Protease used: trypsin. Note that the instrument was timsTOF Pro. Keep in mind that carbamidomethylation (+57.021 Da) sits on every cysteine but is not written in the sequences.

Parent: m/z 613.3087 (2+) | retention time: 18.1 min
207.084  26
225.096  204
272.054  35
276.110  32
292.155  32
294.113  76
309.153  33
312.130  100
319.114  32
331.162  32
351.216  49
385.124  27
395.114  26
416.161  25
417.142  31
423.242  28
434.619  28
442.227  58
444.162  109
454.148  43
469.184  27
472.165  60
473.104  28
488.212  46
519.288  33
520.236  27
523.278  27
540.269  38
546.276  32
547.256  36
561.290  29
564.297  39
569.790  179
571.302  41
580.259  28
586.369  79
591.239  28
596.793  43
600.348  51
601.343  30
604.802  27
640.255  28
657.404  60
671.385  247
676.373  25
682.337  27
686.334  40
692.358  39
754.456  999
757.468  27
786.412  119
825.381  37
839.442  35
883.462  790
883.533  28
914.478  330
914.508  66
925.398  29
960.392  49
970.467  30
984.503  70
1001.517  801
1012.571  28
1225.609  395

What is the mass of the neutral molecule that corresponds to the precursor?
1224.603 Da, obtained as 2 × (m/z − 1.00728).

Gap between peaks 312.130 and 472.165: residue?
A residue mass of 160.031, that of cysteine (C) with carbamidomethylation, matches the observed gap of 160.035.

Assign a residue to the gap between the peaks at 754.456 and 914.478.
Between the peaks lies a gap of 160.022, matching cysteine (C) with carbamidomethylation, for which the residue mass is 160.031.

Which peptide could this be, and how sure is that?
SHSCPAALNIR - confident

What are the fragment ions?
- b2-H2O, 207.084
- b2, 225.096
- b5-H2O²⁺, 276.110
- b3, 312.130
- int(SCPA), 416.161
- b4-H2O, 454.148
- b4, 472.165
- y10-NH3²⁺, 561.290
- y10²⁺, 569.790
- y5, 586.369
- parent-NH3²⁺, 604.802
- b6, 640.255
- y6, 657.404
- y7, 754.456
- y8, 914.478
- y9-NH3, 984.503
- y9, 1001.517
- parent, 1225.609

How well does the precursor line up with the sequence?
The expected m/z is 613.3089, making the error -0.4 ppm.